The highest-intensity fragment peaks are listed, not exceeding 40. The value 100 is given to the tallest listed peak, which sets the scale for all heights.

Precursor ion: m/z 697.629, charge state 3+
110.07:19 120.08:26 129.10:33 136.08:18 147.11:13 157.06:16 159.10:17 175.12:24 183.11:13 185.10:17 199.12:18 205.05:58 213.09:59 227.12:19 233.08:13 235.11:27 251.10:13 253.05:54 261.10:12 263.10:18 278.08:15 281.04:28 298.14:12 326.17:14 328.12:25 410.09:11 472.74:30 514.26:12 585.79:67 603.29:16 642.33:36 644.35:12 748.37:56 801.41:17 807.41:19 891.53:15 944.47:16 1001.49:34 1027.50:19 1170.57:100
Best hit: C(mmts)MEADPDIPEHYNNLQR
Conf.: 0.99
Competing matches: none found
PTMs: methylthio (MMTS) blocking on C1
Formula: C86H131N25O30S3
Explained intensity: 54%
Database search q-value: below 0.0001
Observed mass: 2089.865 Da
Order not fixed by the main ion series: C1-M2, A4-D5, P6-D7, P9-E10, N13-Q16
Annotation: y1 175.12; y5 644.35; y6 807.41; y7 944.47; y7^2 472.74; y9 1170.57; y9^2 585.79; y10^2 642.33; y12^2 748.37; b2 281.04; b3 410.09; a2 253.05; internal DP 213.09; internal PDI 326.17; Imm-H 110.07; Imm-Y 136.08

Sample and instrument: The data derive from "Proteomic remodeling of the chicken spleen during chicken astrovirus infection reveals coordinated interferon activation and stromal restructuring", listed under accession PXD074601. The sample comes from Gallus gallus. Sample conditions: strain: specific-pathogen-free White Leghorn; material: spleen; time: 4 days post-infection. enzyme=trypsin. Spectra from Q Exactive.